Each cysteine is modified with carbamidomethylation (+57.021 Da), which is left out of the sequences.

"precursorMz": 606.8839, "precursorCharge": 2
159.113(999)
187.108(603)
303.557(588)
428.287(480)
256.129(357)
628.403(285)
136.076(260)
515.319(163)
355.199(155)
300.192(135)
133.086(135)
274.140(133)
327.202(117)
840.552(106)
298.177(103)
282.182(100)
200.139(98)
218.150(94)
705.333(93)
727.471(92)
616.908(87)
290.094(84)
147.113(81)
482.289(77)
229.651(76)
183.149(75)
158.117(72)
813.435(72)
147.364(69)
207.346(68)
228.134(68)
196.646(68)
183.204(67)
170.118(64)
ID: SVSVLVLSPLAK
Confidence: confident, 99%
Elemental formula: C56H101N13O16 | Calculated monoisotopic mass: 1211.7489 Da | Error: +3.6 ppm | Bond coverage: 9 of 11 | Cleavage: one end was not made by the enzyme | Order not fixed by the main ion series: S1-V2, P9-L10
Peak labels:
  147.113 y1
  159.113 a2
  187.108 b2
  200.139 y2-H2O
  218.150 y2
  256.129 b3-H2O
  274.140 b3
  282.182 int. PLA
  298.177 int. LSP
  300.192 int. SVL
  355.199 b4-H2O
  428.287 y4
  515.319 y5
  628.403 y6
  727.471 y7
  840.552 y8

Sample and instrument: The sample analysed here came from Equus caballus. Sample details: material: dentin. Proteolytic enzyme: trypsin. The data come from Q Exactive HF.